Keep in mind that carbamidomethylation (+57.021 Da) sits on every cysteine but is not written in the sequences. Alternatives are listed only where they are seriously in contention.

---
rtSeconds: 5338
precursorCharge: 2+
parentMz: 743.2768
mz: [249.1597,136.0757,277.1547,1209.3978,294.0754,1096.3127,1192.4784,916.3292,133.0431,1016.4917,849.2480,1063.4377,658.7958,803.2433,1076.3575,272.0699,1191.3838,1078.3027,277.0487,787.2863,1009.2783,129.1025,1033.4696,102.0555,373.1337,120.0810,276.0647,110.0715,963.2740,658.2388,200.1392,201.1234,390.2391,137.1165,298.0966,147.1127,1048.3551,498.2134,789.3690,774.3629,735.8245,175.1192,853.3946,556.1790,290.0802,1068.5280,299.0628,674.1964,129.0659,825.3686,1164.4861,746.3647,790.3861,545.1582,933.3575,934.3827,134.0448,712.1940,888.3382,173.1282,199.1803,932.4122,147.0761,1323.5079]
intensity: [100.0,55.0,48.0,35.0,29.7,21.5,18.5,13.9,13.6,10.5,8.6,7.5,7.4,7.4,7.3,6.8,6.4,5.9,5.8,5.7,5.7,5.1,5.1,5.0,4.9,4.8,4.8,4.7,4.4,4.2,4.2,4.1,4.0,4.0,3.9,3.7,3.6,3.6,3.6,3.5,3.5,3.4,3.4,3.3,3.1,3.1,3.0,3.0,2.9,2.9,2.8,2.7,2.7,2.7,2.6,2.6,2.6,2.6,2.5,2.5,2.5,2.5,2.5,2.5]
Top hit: YILSCHCEECN[Deamidated]
Match confidence: confident, 99%
PTMs: deamidation on N11
Chemical formula: C59H88N16O23S3
Monoisotopic mass: 1484.5370 Da
Mass error: +1.4 ppm
Intensity explained: 75%
Protein match: Norrin (NDP, Q00604)
Protein's organism: Homo sapiens
Measured neutral mass: 1484.539 Da
Residues whose order the peaks leave open: Y1-I2
Fragment matches:
  102.0555 imm. E
  110.0715 imm. H
  133.0431 imm. C(cam)
  134.0448 y1
  136.0757 imm. Y
  173.1282 internal LS-28
  201.1234 internal LS
  249.1597 a2
  272.0699 internal CE-18
  276.0647 y2-18
  277.0487 y2-17
  277.1547 b2
  290.0802 internal CE
  294.0754 y2
  298.0966 internal CH
  390.2391 b3
  498.2134 internal LSCH
  545.1582 internal SCHC
  556.1790 internal HCEE
  712.1940 y5
  746.3647 a6
  774.3629 b6
  849.2480 y6
  934.3827 b7
  1009.2783 y7
  1063.4377 b8
  1078.3027 y8-18
  1096.3127 y8
  1164.4861 a9
  1191.3838 y9-18
  1192.4784 b9
  1209.3978 y9

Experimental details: Source species: Homo sapiens. Ions fragmented via HCD.